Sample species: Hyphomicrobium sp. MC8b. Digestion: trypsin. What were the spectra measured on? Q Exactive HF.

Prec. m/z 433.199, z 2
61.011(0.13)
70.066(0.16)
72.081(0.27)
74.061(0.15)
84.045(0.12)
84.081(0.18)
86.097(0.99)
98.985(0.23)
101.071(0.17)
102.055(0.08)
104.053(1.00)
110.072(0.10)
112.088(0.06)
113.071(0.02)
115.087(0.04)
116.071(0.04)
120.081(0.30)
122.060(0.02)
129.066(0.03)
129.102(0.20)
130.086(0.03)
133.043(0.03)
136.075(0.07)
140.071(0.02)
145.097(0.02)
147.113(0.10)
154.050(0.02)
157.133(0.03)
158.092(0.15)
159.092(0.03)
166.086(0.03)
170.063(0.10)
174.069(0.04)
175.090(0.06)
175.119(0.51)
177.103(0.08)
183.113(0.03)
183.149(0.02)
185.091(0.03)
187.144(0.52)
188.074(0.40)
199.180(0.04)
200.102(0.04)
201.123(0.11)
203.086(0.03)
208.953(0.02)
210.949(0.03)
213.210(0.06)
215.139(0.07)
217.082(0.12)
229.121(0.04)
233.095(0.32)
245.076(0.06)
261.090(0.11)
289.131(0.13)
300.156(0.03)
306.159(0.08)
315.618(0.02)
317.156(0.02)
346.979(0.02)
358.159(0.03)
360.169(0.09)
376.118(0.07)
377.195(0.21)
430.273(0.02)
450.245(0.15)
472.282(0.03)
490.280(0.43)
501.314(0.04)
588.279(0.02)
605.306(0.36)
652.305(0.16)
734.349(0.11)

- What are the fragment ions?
  y1+ 175.119, y2+ 306.159, y3+ 377.195, y4+ 490.280, y5+ 605.306, y6+ 734.349, b2+ 261.090, b3+ 376.118, y1-NH3+ 158.092, y2-NH3+ 289.131, y3-NH3+ 360.169, y5-NH3+ 588.279, a2+ 233.095, AM-CO internal 175.090, AM internal 203.086, ED-CO internal 217.082, ED internal 245.076, DIA internal 300.156, EDI internal 358.159, E-H2O immonium 84.045, L/I immonium 86.097, E immonium 102.055, M immonium 104.053, R-NH3 immonium 112.088

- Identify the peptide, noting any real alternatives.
  MEDIAMR, probability 99%

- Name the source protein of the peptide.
  Zinc protease (SAMN04488557_2612, A0A1I7NLR7, Hyphomicrobium facile), residues 110 to 116.

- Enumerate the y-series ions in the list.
  y1, y2, y3, y4, y5 and y6.

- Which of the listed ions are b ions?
  b2 and b3.

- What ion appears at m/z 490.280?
  m/z: 490.280 | Ion: y4+ | Description: the last 4 residues (IAMR), charge 1+